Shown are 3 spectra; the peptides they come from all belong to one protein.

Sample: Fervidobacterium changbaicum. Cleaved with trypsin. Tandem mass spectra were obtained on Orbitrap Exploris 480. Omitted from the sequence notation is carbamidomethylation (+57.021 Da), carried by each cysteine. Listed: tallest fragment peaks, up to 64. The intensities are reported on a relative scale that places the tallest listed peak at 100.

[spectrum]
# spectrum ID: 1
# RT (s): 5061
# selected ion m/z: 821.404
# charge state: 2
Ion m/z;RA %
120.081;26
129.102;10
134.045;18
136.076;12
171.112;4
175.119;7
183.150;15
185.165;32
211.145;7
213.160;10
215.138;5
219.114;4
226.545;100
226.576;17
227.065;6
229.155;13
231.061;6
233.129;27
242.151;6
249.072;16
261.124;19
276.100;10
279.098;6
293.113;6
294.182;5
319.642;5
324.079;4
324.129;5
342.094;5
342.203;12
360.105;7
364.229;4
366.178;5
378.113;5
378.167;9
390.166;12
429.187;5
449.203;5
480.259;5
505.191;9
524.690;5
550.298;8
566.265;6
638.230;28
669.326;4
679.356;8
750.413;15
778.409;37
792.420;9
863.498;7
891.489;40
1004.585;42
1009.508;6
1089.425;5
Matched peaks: 134.045: y1, 136.076: imm(Y), 185.165: a2, 213.160: b2, 231.061: y2-H2O, 249.072: y2, 324.129: int. ADH, 342.203: b3, 360.105: y3-H2O, 366.178: int. DHI, 378.113: y3, 390.166: int. PYE, 505.191: int. PYED, 638.230: y5, 750.413: a7, 778.409: b7, 863.498: a8, 891.489: b8, 1004.585: b9
Top hit: IVELADHILPYEDD
Confidence in the match: confident, 99%

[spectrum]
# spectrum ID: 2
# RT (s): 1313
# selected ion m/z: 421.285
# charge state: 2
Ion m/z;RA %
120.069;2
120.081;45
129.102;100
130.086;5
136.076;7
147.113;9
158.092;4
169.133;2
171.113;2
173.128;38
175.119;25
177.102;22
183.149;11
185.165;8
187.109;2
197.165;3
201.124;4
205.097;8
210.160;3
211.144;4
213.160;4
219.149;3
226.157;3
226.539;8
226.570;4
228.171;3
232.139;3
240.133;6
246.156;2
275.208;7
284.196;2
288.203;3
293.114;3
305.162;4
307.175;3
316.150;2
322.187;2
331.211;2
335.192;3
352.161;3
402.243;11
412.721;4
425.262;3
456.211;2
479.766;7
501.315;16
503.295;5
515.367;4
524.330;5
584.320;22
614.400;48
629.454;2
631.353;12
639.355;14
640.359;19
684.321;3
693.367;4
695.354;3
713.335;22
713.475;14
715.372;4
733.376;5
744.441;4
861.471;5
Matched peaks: 158.092: y1-NH3, 175.119: y1, 210.160: b2-H2O, 211.144: b2-NH3, 228.171: b2, 232.139: y2, 284.196: int. LVA, 331.211: y3, 402.243: y4, 501.315: y5, 614.400: y6, 713.475: y7
Top hit: KVLVAVGR
Confidence in the match: confident, 99%

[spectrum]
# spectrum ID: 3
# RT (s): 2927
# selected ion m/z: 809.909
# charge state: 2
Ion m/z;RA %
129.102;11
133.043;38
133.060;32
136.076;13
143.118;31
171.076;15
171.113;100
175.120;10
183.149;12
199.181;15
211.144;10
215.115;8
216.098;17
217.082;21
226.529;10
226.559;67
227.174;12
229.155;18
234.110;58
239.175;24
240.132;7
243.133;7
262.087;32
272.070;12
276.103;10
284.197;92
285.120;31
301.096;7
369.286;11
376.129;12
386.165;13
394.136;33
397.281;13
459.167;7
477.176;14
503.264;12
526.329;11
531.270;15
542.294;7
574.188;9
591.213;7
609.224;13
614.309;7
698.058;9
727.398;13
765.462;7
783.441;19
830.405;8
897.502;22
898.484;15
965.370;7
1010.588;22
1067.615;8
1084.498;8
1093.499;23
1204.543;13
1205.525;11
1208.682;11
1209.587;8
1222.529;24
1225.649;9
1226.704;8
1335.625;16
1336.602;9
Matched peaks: 133.043: imm(C(cam)), 133.060: y1, 143.118: a2, 171.113: b2, 199.181: int. LI-CO, 216.098: y2-H2O, 217.082: y2-NH3, 227.174: int. LI, 234.110: y2, 243.133: int. IE, 262.087: int. TC, 284.197: b3, 369.286: a4, 376.129: y3-H2O, 394.136: y3, 397.281: b4, 477.176: y4-H2O, 526.329: b5, 591.213: y6-H2O, 609.224: y6, 765.462: b7-H2O, 897.502: b8, 1010.588: b9, 1067.615: b10, 1093.499: y10, 1204.543: y11-H2O, 1205.525: y11-NH3, 1222.529: y11, 1335.625: y12
Top hit: VALIEKENLGGTCTN
Confidence in the match: confident, 99%

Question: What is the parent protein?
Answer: Dihydrolipoyl dehydrogenase (lpdA, A0ABX5QR84).

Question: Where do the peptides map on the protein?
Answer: VALIEKENLGGTCTN (28-42), IVELADHILPYEDD (196-209), KVLVAVGR (260-267).

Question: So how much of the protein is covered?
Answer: 8% of the sequence (37 out of 455 residues).